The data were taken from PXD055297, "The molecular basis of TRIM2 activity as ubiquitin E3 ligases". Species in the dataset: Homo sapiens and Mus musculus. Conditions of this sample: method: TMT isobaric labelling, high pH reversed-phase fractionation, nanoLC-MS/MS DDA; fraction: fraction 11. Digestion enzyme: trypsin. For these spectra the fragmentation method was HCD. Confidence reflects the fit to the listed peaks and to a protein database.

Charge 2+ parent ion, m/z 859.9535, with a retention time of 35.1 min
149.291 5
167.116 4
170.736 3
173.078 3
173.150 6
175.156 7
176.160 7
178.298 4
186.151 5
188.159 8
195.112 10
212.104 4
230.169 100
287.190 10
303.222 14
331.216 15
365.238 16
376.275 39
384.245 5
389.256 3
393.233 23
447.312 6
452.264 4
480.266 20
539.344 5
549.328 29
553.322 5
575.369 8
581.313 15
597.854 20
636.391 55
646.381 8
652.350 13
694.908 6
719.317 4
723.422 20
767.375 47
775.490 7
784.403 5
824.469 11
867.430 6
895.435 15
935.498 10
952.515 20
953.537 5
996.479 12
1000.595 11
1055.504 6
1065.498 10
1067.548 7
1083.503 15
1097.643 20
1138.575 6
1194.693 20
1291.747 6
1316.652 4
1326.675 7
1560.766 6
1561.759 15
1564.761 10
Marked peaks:
y1 376.275
y2 539.344
y3 636.391
y4 723.422
y5 824.469
y7 1067.548
y10 1326.675
b1 393.233
b2 480.266
b3 581.313
b4 652.350
b5 767.375
b6 895.435
b7 996.479
b8 1083.503
y6-NH3 935.498
b8-H2O 1065.498
a1 365.238
a2 452.264
a3 553.322
cleaved tag 230.169
Proposed sequence: (tmt)-YSTADQTSPYK(tmt), probability 99%
Calculated monoisotopic mass: 1717.8929 Da
Backbone bonds with an ion: 10 of 10
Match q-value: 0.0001
From protein: Serine-rich coiled-coil domain-containing protein 1 (Ccser1, Q8C0C4)
Taxon: Mus musculus
Measured neutral mass: 1717.892 Da
Order taken from the database: none